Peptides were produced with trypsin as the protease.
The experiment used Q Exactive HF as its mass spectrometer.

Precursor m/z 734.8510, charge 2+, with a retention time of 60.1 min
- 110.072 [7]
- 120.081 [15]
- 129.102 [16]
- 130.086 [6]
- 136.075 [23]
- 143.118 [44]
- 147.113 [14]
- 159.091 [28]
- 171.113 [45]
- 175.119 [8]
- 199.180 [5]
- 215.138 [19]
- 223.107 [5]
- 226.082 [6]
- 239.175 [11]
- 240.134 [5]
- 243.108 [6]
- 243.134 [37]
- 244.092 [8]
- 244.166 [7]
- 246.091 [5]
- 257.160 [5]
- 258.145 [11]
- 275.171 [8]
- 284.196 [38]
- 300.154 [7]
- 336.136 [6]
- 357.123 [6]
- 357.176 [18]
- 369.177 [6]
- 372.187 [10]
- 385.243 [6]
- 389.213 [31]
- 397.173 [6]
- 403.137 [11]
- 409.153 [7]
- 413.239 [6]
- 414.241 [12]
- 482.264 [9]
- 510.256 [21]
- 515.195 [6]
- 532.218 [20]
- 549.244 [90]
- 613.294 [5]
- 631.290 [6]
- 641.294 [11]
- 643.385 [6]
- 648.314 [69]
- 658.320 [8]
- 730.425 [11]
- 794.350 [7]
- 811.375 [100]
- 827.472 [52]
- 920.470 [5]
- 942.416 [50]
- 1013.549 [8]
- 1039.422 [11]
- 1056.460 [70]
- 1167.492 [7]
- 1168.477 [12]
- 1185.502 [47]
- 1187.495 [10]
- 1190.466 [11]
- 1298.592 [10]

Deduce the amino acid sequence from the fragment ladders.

Precursor m/z 734.8510 at 2+ works out to 1467.687 Da neutral mass.

y ladder, read from the C-terminal end, beginning with water plus a proton (19.018):
y1 147.113: +128.095 = K
y2 275.171: +128.058 = Q
y3 389.213: +114.042 = N
y4 549.244: +160.031 = C(+57.02)
y5 648.314: +99.070 = V
y6 811.375: +163.061 = Y
y7 942.416: +131.041 = M
y8 1056.460: +114.044 = N
y9 1185.502: +129.042 = E
y10 1298.592: +113.090 = L/I
Last y -> MH+ (whole peptide): 170.10 = tentatively A + V, or G + L/I, order unknown

b fragments, read from the N-terminus, starting with one proton (1.007):
b2 171.113: +170.106 = tentatively A + V, or G + L/I, order unknown
b3 284.196: +113.083 = L/I
b4 413.239: +129.043 = E
b6 658.320: +245.081 = tentatively M + N, order unknown

Reading, N- to C-terminus: <170.106>LENMYVC[Carbamidomethyl]NQK (unresolved stretches are given as masses). I and L are not distinguished.

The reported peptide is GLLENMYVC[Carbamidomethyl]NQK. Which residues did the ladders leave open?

170.106 = GL (calculated 170.106)
The peptide's calculated mass is 1467.685 Da.

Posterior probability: 99%
Fragment assignments: y1 147.113; y2 275.171; y3 389.213; y4 549.244; y5 648.314; y6 811.375; y7 942.416; y8 1056.460; y9 1185.502; y10 1298.592; b2 171.113; b3 284.196; b4 413.239; b6 658.320; y1-18 129.102; y1-17 130.086; y2-18 257.160; y2-17 258.145; y3-17 372.187; y4-17 532.218; y5-17 631.290; y6-17 794.350; y9-18 1167.492; y9-17 1168.477; b5-17 510.256; b6-17 641.294; a2 143.118; a4 385.243; internal-LE-28 215.138; internal-EN-18 226.082; internal-NQ 243.108; internal-LE 243.134; internal-EN 244.092; internal-NM 246.091; internal-LEN 357.176; internal-C[Carbamidomethyl]NQ 403.137; internal-NMY 409.153; imm(Y) 136.075